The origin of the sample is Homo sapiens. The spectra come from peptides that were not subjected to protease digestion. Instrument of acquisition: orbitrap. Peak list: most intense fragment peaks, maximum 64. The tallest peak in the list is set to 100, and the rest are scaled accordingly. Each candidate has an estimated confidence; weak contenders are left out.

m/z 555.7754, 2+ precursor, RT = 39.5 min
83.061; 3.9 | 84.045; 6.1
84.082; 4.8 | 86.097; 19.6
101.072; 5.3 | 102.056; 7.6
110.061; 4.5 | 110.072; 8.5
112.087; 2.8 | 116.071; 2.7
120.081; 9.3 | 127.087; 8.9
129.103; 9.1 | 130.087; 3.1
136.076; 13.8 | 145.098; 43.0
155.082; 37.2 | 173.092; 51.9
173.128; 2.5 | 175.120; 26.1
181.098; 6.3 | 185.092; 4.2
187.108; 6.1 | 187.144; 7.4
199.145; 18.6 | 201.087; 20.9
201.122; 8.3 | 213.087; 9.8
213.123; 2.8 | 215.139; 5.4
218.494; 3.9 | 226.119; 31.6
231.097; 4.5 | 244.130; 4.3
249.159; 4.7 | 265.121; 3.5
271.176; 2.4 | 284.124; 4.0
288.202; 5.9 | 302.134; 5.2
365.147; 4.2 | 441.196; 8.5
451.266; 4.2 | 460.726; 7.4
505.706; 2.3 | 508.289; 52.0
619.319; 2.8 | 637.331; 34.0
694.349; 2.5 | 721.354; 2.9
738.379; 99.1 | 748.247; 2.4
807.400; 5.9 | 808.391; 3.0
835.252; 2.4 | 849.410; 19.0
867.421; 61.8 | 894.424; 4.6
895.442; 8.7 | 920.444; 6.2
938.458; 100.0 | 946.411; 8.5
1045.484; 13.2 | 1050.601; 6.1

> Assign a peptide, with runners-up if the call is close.
ATAETEGYLR
Match probability: 0.99

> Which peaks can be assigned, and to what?
ion	m/z
Imm-E-H2O	84.045
Imm-L/I	86.097
Imm-E	102.056
Imm-R-NH3	112.087
Imm-Y	136.076
a2	145.098
b2-H2O	155.082
b2	173.092
y1	175.120
internal AE	201.087
internal ET-H2O	213.087
b3-H2O	226.119
internal ET	231.097
b3	244.130
y2-NH3	271.176
internal TAE-H2O	284.124
y2	288.202
internal TAE	302.134
y3	451.266
y8-H2O++	460.726
y4	508.289
y5-H2O	619.319
y5	637.331
y6-NH3	721.354
y6	738.379
y7-H2O	849.410
y7	867.421
y8-H2O	920.444
y8	938.458

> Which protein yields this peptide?
Multifunctional procollagen lysine hydroxylase and glycosyltransferase LH3 (PLOD3, O60568), residues 45 to 54.